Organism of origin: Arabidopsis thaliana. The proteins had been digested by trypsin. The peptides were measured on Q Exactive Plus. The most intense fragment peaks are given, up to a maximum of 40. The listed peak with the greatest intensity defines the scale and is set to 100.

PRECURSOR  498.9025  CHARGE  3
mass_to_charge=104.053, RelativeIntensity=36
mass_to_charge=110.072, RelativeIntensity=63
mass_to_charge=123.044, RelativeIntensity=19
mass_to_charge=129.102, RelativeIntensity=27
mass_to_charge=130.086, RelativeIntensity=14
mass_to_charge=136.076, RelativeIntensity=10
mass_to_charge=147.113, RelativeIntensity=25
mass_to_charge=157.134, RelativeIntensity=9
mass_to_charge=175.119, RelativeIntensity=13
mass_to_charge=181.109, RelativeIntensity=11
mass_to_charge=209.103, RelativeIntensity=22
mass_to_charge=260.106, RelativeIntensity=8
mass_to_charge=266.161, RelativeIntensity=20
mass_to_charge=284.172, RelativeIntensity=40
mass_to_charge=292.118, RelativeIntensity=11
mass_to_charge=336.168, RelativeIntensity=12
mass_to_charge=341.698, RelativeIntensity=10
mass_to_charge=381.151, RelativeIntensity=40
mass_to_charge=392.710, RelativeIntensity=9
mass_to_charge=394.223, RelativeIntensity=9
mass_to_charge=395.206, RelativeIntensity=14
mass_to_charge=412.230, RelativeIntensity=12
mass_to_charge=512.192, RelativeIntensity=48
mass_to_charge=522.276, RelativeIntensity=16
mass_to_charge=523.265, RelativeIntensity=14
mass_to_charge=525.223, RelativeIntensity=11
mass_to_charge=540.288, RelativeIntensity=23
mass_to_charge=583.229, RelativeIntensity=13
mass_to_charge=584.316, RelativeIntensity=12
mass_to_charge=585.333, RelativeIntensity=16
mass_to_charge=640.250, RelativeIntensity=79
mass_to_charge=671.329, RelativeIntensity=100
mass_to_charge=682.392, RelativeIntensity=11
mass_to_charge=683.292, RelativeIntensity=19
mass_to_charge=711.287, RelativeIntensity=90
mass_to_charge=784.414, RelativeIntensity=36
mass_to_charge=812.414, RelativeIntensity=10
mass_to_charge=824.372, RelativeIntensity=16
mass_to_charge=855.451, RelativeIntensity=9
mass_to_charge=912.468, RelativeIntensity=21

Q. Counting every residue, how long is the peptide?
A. Length: 14 residues.

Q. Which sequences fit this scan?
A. HAGDMAGAIMQQHK (almost certain, 99%)

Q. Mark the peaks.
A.
671.33: y5+
711.29: b8+
640.25: b7+
110.07: H immonium
512.19: b5+
381.15: b4+
284.17: y2+
784.41: y6+
104.05: M immonium
129.10: y1-H2O+
147.11: y1+
540.29: y4+
209.10: b2+
912.47: y8+
266.16: y2-H2O+
683.29: a8+
824.37: b9+
522.28: y4-H2O+
130.09: y1-NH3+
395.21: y3-NH3+
523.27: y4-NH3+
583.23: b6+
412.23: y3+
336.17: y5++
525.22: MQQH internal
292.12: b6++
181.11: a2+
392.71: y6++
855.45: y7+
260.11: MQ internal

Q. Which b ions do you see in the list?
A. b2, b4, b5, b6, b7, b8 and b9.

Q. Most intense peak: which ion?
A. The peak at m/z 671.329 comes from y5+, that is, the last 5 residues (MQQHK), charge 1+.

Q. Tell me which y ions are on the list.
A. y1, y2, y3, y4, y5, y6, y7 and y8.

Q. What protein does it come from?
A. Clustered mitochondria protein (FMT, F4J5S1), residues 1079 to 1092; number of other genes with the same peptide: 5.